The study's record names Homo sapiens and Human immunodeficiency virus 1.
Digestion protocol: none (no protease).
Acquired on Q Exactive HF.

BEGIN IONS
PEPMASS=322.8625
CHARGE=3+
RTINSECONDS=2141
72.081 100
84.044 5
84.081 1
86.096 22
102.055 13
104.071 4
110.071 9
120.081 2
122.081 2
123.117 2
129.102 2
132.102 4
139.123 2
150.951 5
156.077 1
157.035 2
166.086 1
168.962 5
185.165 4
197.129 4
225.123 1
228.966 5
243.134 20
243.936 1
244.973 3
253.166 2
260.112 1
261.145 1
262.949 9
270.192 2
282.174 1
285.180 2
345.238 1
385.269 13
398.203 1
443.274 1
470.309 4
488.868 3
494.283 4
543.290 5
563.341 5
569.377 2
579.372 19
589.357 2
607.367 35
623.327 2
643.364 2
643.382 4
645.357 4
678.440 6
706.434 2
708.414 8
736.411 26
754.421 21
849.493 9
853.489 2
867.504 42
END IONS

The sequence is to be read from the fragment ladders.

Neutral precursor mass: 965.566 Da, from m/z 322.8625 at charge 3+.

Reading from the C-terminal end, the y series starts at water plus a proton (19.018):
y1 132.102: +113.084 = L/I
y2 261.145: +129.043 = E
y3 398.203: +137.058 = H
y 754.421: +356.218 = residues left unassigned
y 867.504: +113.083 = L/I
Going from the last y ion to the whole peptide (MH+): 99.07 = V

b series read N-terminus first; origin at a proton (1.007):
b 569.377: +568.370 = residues left unassigned
b 706.434: +137.057 = H
(MH+ - H2O) less the final b ion: 242.13 = a gap that may be E + L/I, or K + N (this step gives no order)

Result: VL<356.218>HEL, incomplete where a mass is shown. Each L may be isoleucine.

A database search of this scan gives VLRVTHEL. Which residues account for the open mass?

356.218 = RVT (calculated 356.217)
Total: 965.566 Da calculated, 965.566 Da from the precursor.

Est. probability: 99%
Peaks accounted for:
ion	m/z
imm V	72.081
y7	867.504
y6-H2O	736.411
imm L/I	86.096
y6	754.421
y2-H2O	243.134
imm E	102.055
imm H	110.071
y7-H2O	849.493
a6	678.440
imm E-H2O	84.044
a2	185.165
internal LRVT	470.309
internal RVTH	494.283
y1	132.102
b6	706.434
b5	569.377
internal LR	270.192
y3	398.203
y2	261.145